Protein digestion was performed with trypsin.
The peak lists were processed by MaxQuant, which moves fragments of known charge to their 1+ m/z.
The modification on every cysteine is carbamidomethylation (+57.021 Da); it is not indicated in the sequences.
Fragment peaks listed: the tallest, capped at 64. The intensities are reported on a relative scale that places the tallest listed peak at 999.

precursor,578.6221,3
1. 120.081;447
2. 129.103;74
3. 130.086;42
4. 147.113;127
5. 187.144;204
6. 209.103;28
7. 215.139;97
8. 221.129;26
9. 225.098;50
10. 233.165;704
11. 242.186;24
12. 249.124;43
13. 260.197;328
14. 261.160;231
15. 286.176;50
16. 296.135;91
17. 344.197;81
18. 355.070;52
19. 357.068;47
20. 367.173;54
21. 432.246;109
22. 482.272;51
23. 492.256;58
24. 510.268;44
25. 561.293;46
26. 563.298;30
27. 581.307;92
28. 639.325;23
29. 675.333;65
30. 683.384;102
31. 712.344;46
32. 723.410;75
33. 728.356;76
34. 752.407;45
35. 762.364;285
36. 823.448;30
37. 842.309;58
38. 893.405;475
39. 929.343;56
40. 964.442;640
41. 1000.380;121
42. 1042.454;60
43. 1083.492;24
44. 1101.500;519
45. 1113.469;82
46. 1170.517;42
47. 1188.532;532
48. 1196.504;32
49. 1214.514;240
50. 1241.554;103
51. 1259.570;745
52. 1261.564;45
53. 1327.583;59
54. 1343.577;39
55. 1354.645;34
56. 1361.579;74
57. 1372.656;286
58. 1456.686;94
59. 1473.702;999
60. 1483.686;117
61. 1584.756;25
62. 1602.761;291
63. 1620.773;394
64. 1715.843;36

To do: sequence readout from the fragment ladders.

Precursor m/z 578.6221 at 3+ works out to 1732.844 Da neutral mass.

y-ion ladder, read starting at the C-terminus, from H2O plus a proton (19.018):
y1 147.113: +128.095 = K
y2 260.197: +113.084 = L/I
y4 432.246: +172.049 = possibly D + G
y5 561.293: +129.047 = E
y6 675.333: +114.040 = N
y7 762.364: +87.031 = S
y8 893.405: +131.041 = M
y9 964.442: +71.037 = A
y10 1101.500: +137.058 = H
y11 1188.532: +87.032 = S
y12 1259.570: +71.038 = A
y13 1372.656: +113.086 = L/I
y14 1473.702: +101.046 = T
y15 1620.773: +147.071 = F
From: last y ion; to: whole peptide (MH+); difference: 113.08 = L/I

These steps get as far as LFTLASHAMSNE<172.049>LK, leaving the gaps open. I and L are not distinguished.

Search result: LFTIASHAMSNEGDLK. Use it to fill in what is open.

The gap of 172.049 is GD, calculated 172.048.
Calculated mass 1732.845 Da; observed 1732.844 Da.

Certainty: secure, 99%
Assignments: [(1473.702, "y14"), (1259.570, "y12"), (233.165, "a2"), (964.442, "y9"), (1188.532, "y11"), (1101.500, "y10"), (893.405, "y8"), (120.081, "F immonium"), (1620.773, "y15"), (260.197, "y2"), (1602.761, "y15-H2O"), (1372.656, "y13"), (762.364, "y7"), (261.160, "b2"), (187.144, "TI-CO internal"), (147.113, "y1"), (432.246, "y4"), (1241.554, "y12-H2O"), (215.139, "TI internal"), (1456.686, "y14-NH3"), (296.135, "ASH internal"), (344.197, "b3-H2O"), (728.356, "y14-H2O²⁺"), (129.103, "y1-H2O"), (675.333, "y6"), (367.173, "ASHA internal"), (286.176, "TIA internal"), (225.098, "SH internal"), (561.293, "y5"), (752.407, "b7-H2O"), (249.124, "FT internal"), (1170.517, "y11-H2O"), (130.086, "y1-NH3"), (1354.645, "y13-H2O"), (823.448, "b8-H2O"), (209.103, "HA internal"), (221.129, "FT-CO internal"), (242.186, "y2-H2O"), (1083.492, "y10-H2O")]